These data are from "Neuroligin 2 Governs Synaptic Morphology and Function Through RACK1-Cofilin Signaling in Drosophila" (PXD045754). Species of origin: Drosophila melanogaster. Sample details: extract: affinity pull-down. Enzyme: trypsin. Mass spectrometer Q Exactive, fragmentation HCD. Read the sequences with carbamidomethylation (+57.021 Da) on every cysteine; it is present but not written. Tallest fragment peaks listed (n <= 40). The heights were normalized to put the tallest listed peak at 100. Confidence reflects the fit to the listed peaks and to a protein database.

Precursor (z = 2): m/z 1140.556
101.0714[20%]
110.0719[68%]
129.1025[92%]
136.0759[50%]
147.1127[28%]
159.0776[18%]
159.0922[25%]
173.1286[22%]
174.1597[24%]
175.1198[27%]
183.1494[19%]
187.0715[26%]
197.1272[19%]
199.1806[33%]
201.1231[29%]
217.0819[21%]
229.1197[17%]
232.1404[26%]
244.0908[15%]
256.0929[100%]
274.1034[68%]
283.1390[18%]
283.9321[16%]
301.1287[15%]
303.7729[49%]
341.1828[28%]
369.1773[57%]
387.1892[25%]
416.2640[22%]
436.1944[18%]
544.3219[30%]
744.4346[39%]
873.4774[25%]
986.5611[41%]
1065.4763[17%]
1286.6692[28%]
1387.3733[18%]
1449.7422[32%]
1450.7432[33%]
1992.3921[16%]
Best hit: DASLISEDYGQDLESIQALGR, 99%
PTMs: none
Elemental formula: C96H154N26O38
Monoisotopic mass: 2279.0917 Da
Matched intensity: 61%
Backbone bonds with an ion: 12 of 20
Observed mass: 2279.097 Da
Order not fixed by the main ion series: D1-A2, I5-D8, G10-D12, S15-I16, A18-L19
Identified fragments:
101.0714[20%] (imm. Q)
110.0719[68%] (none)
129.1025[92%] (none)
136.0759[50%] (imm. Y)
147.1127[28%] (none)
159.0776[18%] (a2)
159.0922[25%] (none)
173.1286[22%] (internal SL-CO)
174.1597[24%] (none)
175.1198[27%] (y1)
183.1494[19%] (none)
187.0715[26%] (b2)
197.1272[19%] (none)
199.1806[33%] (none)
201.1231[29%] (internal SL)
217.0819[21%] (internal SE)
229.1197[17%] (internal DL)
232.1404[26%] (y2)
244.0908[15%] (internal QD)
256.0929[100%] (b3-H2O)
274.1034[68%] (b3)
283.1390[18%] (none)
283.9321[16%] (none)
301.1287[15%] (none)
303.7729[49%] (none)
341.1828[28%] (none)
369.1773[57%] (b4-H2O)
387.1892[25%] (b4)
416.2640[22%] (y4)
436.1944[18%] (none)
544.3219[30%] (y5)
744.4346[39%] (y7)
873.4774[25%] (y8)
986.5611[41%] (y9)
1065.4763[17%] (none)
1286.6692[28%] (y12)
1387.3733[18%] (none)
1449.7422[32%] (y13)
1450.7432[33%] (y13 M+1)
1992.3921[16%] (none)